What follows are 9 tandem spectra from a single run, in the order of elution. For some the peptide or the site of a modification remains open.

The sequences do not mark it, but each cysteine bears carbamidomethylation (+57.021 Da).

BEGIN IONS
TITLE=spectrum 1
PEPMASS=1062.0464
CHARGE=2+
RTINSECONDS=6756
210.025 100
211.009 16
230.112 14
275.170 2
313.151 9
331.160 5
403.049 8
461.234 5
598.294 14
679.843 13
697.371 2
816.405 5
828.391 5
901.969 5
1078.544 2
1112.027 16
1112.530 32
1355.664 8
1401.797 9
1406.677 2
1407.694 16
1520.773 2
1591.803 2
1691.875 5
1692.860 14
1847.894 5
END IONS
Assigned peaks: 275.17 = y(2) +QK | 461.23 = y(4) +AD | 598.29 = y(5) +H | 828.39 = y(7) +MV | 1078.54 = y(9) +HL | 1406.68 = y(12) +EQA | 230.11 = b(2) +TQ | 331.16 = b(3) +T | 313.15 = b(3)-H2O | 1407.69 = b(13)-NH3
Suggested sequence: TQTVTAIEQAHLMVHADQK isolated at M+2 (99%)

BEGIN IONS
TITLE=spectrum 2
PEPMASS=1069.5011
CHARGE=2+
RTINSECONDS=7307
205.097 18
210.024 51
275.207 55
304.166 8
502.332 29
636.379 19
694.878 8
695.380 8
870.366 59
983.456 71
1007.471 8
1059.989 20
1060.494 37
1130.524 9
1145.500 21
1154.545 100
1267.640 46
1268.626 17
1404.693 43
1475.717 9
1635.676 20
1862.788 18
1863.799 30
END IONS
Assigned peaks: 275.21 = y(2) +KK | 502.33 = y(4) +QV | 1007.47 = y(8) | 1154.55 = y(9) +F | 1267.64 = y(10) +I | 1404.69 = y(11) +H | 1475.72 = y(12) +A | 205.10 = b(2) +GF | 304.17 = b(3) +V | 870.37 = b(8) | 983.46 = b(9) +I | 1130.52 = b(10) +F | 1635.68 = b(14) | 1862.79 = b(16) +QV | 1059.99 = prec-H2O^2 | 1060.49 = prec-NH3^2 | 1863.80 = b(16) M+1
Suggested sequence: GFVQDDAHIFCTEDQVKK isolated at M+1 (99%)

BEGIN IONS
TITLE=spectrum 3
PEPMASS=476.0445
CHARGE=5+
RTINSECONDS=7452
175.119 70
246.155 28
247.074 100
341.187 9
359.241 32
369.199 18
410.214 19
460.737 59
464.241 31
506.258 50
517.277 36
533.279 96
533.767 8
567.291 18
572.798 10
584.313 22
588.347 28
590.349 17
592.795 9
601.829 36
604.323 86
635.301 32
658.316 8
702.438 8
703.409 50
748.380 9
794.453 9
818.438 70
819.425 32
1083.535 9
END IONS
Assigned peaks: 175.12 = y(1) +R | 369.20 = y(3) +GH | 506.26 = y(4) +H | 635.30 = y(5) +E | 748.38 = y(6) +L | 819.43 = y(7) +A | 410.21 = y(7)^2 | 460.74 = y(8)^2 +T | 517.28 = y(9)^2 +L | 584.31 = b(5) | 341.19 = b(6)^2 +P | 794.45 = b(7) +L | 1083.54 = b(10) +SSD | 572.80 = y(10)-NH3^2 | 567.29 = b(5)-NH3 | 533.77 = b(10)-NH3^2 | 247.07 = int(DM)
Suggested sequence: QLRDAPLSSDMQLTALEHGHR isolated at M+1 (99%)

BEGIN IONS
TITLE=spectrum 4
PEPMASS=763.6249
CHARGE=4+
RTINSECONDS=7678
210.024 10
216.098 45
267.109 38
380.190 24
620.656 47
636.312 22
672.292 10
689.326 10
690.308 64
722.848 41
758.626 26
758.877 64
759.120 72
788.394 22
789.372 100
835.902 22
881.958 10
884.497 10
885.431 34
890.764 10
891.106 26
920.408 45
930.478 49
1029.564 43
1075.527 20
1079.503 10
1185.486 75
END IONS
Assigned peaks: 835.90 = y(15)^2 | 885.43 = y(16)^2 +V | 636.31 = y(17)^3 +H | 890.76 = y(24)^3 | 267.11 = b(2) +EH | 380.19 = b(3) +I | 788.39 = b(14)-H2O^2 | 758.63 = prec-H2O^4 | 758.88 = prec-NH3^4 | 891.11 = y(24)^3 M+1
Suggested sequence: EHIHIDGMPLHVVDTAGLRDTDDHVEK isolated at M+2 (60%)

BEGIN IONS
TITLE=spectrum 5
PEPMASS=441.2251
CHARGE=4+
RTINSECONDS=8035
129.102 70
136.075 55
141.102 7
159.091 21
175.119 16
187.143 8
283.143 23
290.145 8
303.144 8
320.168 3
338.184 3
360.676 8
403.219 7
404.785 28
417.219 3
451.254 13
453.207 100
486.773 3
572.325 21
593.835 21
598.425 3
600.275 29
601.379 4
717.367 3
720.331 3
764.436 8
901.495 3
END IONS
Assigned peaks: 290.15 = y(2) +RD | 453.21 = y(3) +Y | 600.28 = y(4) +F | 360.68 = b(6)^2 | 417.22 = b(7)^2 +L | 283.14 = b(5)-H2O^2 | 136.08 = imm Y
Suggested sequence: SKFGYHLVQTFYRD isolated at M+1 (90%)

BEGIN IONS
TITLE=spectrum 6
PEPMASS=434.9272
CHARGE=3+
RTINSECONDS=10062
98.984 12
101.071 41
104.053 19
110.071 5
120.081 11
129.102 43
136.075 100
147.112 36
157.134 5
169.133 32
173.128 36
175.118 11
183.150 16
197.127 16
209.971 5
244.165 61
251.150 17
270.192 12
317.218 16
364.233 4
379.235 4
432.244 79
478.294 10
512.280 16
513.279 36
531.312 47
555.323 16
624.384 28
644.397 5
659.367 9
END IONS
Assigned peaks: 147.11 = y(1) +K | 317.22 = y(3) +GI | 432.24 = y(4) +N[Deamidated] | 531.31 = y(5) +V | 644.40 = y(6) +L | 197.13 = b(2) +VP | 659.37 = b(6) | 129.10 = y(1)-H2O | 169.13 = a(2) | 136.08 = imm Y
Suggested sequence: VPVSIYLVN[Deamidated]GIK (99%)

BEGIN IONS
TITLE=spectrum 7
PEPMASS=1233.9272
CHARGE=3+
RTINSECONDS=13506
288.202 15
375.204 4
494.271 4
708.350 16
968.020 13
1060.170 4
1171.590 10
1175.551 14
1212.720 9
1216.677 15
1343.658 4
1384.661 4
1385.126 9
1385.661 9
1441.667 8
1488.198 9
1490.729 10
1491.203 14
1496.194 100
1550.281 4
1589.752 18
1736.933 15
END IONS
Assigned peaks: 288.20 = y(2) +LR | 1216.68 = y(11) | 1496.19 = y(27)^2 | 375.20 = b(4) | 708.35 = b(6) +FW | 1175.55 = y(21)-NH3^2
Suggested sequence: AVFGFWPANQVDDDDIEVYGEDGQALATLHHLR isolated at M+1 (60%)

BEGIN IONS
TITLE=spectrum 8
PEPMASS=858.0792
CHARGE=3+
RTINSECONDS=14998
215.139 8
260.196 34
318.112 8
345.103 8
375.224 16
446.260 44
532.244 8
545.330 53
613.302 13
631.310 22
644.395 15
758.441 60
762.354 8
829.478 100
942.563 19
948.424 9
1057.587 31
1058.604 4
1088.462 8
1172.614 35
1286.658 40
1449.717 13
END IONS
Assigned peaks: 260.20 = y(2) +LK | 375.22 = y(3) +D | 446.26 = y(4) +A | 545.33 = y(5) +V | 644.40 = y(6) +V | 758.44 = y(7) +N | 829.48 = y(8) +A | 942.56 = y(9) +L | 1057.59 = y(10) +D | 1172.61 = y(11) +D | 1286.66 = y(12) +N | 1449.72 = y(13) +Y | 215.14 = b(2) +LT | 532.24 = b(5) +MAD | 631.31 = b(6) +V | 613.30 = b(6)-H2O | 318.11 = int(MAD) | 345.10 = int(NDD)
Suggested sequence: LTMADVM[Oxidation]GESAYNDDLANVVADLK isolated at M+1 (90%)

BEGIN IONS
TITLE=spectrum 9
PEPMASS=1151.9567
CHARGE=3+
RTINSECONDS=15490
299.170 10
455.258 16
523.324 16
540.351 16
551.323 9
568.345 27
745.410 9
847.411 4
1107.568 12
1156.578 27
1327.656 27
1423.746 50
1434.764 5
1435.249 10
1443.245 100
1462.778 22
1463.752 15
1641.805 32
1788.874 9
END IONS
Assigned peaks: 745.41 = y(7) | 1156.58 = y(11) | 1423.75 = y(14) +PGL | 1443.25 = y(28)^2 | 455.26 = b(5) | 568.35 = b(6) +I | 1434.76 = y(28)-NH3^2 | 551.32 = b(6)-NH3 | 540.35 = a(6) | 299.17 = int(IGQ)
Suggested sequence: VGIGQIPGGFGLDIDLHINLPGLPQADAEGLVEK isolated at M+1 (60%)

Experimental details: The sample analysed here came from Pseudomonas putida KT2440. Recorded for this sample: strain: PaW85 (KT2440 isogenic); material: whole cells; genotype: wild type; medium: M9 glucose + casamino acids; time: mid-log phase. Peptides were generated by digestion with trypsin. Mass spectrometer: LTQ Orbitrap XL.